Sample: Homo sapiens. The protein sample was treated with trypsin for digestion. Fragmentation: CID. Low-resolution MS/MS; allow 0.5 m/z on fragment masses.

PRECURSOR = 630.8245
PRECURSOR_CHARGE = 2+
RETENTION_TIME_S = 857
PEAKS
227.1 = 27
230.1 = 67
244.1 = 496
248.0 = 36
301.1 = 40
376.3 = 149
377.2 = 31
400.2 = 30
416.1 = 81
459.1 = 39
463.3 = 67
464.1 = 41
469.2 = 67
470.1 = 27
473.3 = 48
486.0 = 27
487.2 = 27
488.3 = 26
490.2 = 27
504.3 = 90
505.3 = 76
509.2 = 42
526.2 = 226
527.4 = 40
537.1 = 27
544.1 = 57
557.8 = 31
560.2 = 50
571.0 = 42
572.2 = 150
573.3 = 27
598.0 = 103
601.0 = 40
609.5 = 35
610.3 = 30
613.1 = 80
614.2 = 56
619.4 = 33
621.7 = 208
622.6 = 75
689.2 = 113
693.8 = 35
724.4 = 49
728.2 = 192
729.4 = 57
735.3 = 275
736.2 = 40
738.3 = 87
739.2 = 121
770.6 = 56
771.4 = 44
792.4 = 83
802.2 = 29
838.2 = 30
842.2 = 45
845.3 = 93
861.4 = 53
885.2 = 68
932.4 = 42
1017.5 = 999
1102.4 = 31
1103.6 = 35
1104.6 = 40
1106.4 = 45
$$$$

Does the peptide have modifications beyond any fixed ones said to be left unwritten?
Reportable modification: yes; a TMT 6/10/11-plex tag on the N-terminus.

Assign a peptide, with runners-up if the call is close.
[TMT6plex]-QDVYGPQPQ (prob. 98%)

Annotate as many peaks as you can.
1017.5 b7, 244.1 y2, 735.3 b4, 526.2 y5, 621.7 precursor-H2O^2, 572.2 b3, 689.2 y6, 792.4 b5, 469.2 y4, 473.3 b2, 509.2 y5-NH3, 527.4 y5 iso1, 736.2 b4 iso1, 470.1 y4 iso1, 227.1 y2-NH3, 573.3 b3 iso1

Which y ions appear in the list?
y2, y4, y5 and y6.